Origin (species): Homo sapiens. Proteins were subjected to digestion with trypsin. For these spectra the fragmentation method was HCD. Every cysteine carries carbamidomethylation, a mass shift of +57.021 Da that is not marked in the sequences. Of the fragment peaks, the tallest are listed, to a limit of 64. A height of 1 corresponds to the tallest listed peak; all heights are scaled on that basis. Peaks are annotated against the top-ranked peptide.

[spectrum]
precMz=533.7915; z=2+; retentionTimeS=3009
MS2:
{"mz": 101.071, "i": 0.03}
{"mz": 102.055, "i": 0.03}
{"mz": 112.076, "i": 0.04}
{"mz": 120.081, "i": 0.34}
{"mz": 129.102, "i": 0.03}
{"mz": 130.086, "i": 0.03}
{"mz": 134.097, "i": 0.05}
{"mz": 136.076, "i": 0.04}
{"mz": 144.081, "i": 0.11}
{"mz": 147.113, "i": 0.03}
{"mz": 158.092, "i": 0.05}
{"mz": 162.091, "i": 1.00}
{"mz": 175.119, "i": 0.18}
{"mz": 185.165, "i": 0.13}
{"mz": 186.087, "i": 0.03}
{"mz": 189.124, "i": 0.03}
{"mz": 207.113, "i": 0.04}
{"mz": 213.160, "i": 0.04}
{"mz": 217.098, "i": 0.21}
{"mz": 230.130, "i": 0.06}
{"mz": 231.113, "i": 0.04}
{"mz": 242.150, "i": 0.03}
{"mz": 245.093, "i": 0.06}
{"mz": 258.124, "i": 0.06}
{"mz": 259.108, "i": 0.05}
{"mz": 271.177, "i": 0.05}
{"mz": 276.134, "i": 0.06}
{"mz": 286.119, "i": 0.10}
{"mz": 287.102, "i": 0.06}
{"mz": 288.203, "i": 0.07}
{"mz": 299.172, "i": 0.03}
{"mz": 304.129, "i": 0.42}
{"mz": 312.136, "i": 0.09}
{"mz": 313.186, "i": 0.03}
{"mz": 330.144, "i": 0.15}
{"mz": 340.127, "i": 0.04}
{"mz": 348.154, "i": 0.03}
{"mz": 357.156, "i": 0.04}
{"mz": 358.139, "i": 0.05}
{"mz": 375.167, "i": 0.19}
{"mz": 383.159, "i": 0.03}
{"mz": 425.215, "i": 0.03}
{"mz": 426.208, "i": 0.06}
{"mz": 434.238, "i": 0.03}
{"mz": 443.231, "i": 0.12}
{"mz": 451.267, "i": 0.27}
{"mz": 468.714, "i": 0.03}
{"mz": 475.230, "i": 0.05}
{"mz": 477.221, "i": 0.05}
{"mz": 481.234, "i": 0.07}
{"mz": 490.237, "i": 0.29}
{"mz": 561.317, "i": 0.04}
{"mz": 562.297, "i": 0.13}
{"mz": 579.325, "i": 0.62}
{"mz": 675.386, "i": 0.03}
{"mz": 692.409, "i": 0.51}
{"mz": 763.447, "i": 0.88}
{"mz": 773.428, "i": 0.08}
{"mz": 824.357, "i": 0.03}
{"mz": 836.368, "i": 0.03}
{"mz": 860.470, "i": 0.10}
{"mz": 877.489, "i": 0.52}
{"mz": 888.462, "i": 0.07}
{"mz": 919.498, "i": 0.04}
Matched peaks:
175.119 → y1
288.203 → y2
451.267 → y3
579.325 → y4
692.409 → y5
763.447 → y6
877.489 → y7
304.129 → b2
375.167 → b3
158.092 → y1-NH3
271.177 → y2-NH3
434.238 → y3-NH3
561.317 → y4-H2O
562.297 → y4-NH3
675.386 → y5-NH3
860.470 → y7-NH3
286.119 → b2-H2O
287.102 → b2-NH3
357.156 → b3-H2O
358.139 → b3-NH3
162.091 → a1
276.134 → a2
186.087 → internal-NA
242.150 → internal-LQ
299.172 → internal-NAL
313.186 → internal-ALQ
101.071 → imm Q
120.081 → imm F
136.076 → imm Y
First choice: (+42.01)-FNALQYLR [secure, 99%]
Mods: acetylation on the N-terminus | Mass error: +7.2 ppm | Bond coverage: 7 of 7 | Protein match: Lumican (LUM, P51884) | Position in protein: 228-235 | Protein's organism: Homo sapiens | Neutral mass: 1065.568 Da